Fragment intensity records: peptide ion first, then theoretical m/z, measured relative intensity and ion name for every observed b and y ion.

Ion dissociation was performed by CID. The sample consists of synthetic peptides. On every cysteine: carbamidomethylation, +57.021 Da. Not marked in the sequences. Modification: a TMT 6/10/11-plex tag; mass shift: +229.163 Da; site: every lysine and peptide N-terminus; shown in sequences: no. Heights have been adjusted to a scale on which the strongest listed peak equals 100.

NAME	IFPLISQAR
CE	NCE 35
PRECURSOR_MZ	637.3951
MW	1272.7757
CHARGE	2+
         n        m/z  intensité attribution
         1    231.127          3      y4 2+
         2    246.156          1         y2
         3    343.254         55         b1
         4    344.211          7      y6 2+
         5    374.215          1         y3
         6    392.737          1      y7 2+
         7    461.247          8         y4
         8    466.272          1      y8 2+
         9    490.323         54         b2
        10    574.331          6         y5
        11    587.375          3         b3
        12    687.415          5         y6
        13    700.460         37         b4
        14    784.468        100         y7
        15    813.544         28         b5
        16    900.576          8         b6
        17    931.536         93         y8
        18   1028.634          7         b7
        19   1099.671         10         b8
END

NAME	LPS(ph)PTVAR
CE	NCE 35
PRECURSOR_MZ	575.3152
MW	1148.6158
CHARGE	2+
         n        m/z  intensité attribution
         1    175.119          4         y1
         2    246.156          5         y2
         3    343.254         34         b1
         4    345.224          3         y3
         5    440.307          5         b2
         6    446.272          1         y4
         7    543.325        100         y5
         8    607.305          4         b3
         9    704.358          1         b4
        10    710.323          7         y6
        11    805.406          1         b5
        12    807.376         24         y7
        13    904.474          2         b6
        14    975.511          6         b7
END

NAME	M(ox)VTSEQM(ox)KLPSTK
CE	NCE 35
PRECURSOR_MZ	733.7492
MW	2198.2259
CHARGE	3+
         n        m/z  intensité attribution
         1    661.408        100         y4
         2    769.920         62      b9 2+
         3    774.492         12         y5
         4    912.486         25     b12 2+
END

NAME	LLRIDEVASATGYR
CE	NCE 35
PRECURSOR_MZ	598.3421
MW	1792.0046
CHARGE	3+
         n        m/z  intensité attribution
         1    175.119          2         y1
         2    248.629          1      y4 2+
         3    306.723         10      b3 2+
         4    343.254          5         b1
         5    363.265          2      b4 2+
         6    395.204          3         y3
         7    412.717          2      y8 2+
         8    420.779        100      b5 2+
         9    456.338          5         b2
        10    477.238          2      y9 2+
        11    485.300         27      b6 2+
        12    496.251          6         y4
        13    534.834         12      b7 2+
        14    567.289          9         y5
        15    570.353         18      b8 2+
        16    591.293          2     y11 2+
        17    612.439          2         b3
        18    613.869          9      b9 2+
        19    649.388         12     b10 2+
        20    654.321         17         y6
        21    669.344          2     y12 2+
        22    699.911          6     b11 2+
        23    725.358         28         y7
        24    728.422         28     b12 2+
        25    809.954         13     b13 2+
        26    824.426         20         y8
        27    953.469         49         y9
        28    969.593          1         b6
        29   1068.496          2        y10
        30   1181.580          2        y11
END